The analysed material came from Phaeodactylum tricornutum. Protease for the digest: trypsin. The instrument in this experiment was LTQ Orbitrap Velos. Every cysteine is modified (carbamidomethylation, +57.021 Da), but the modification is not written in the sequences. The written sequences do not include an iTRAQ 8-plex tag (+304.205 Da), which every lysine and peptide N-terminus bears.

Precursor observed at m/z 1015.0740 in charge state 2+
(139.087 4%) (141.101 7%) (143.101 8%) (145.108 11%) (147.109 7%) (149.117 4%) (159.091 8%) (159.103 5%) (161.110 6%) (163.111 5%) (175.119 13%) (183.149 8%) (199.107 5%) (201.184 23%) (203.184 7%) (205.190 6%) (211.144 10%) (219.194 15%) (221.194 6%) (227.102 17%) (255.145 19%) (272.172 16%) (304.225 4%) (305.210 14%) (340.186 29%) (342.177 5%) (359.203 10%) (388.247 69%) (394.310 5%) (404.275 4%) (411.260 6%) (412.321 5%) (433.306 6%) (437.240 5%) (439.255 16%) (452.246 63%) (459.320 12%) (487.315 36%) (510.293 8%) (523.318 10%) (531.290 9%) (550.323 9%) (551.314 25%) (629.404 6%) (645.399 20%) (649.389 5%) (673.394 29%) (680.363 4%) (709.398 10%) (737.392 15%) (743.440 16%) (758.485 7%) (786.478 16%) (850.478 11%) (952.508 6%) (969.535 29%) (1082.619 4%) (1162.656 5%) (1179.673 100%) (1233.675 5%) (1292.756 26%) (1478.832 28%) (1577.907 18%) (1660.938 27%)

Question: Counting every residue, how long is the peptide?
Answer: 15 residues in total.

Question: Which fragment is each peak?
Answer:
- 175.119: y1 +R
- 272.172: y2 +P
- 359.203: y3 +S
- 531.290: y5 +AT
- 743.440: y7 +LV
- 969.535: y9 +PE
- 1082.619: y10 +I
- 1179.673: y11 +P
- 1292.756: y12 +L
- 1478.832: y13 +W
- 1577.907: y14 +V
- 452.246: b1 +M[+15.9949]
- 551.314: b2 +V
- 737.392: b3 +W
- 850.478: b4 +L
- 255.145: y2-17
- 342.177: y3-17
- 952.508: y9-17
- 1162.656: y11-17
- 487.315: b2-64
- 673.394: b3-64
- 786.478: b4-64
- 523.318: a2
- 709.398: a3
- 183.149: int(LP-28)
- 199.107: int(PE-28)
- 211.144: int(LP)
- 227.102: int(PE)
- 340.186: int(IPE)
- 437.240: int(PIPE)
- 439.255: int(PELV)
- 510.293: int(PELVA)
- 550.323: int(PIPEL)
- 649.389: int(PIPELV)
- 159.091: immonium W
- 305.210: cleaved tag

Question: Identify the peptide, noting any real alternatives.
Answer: M[+15.9949]VWLPIPELVATSPR
Probability correct: 0.99
Next best: -

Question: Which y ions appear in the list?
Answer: y1, y2, y3, y5, y7, y9, y10, y11, y12, y13 and y14.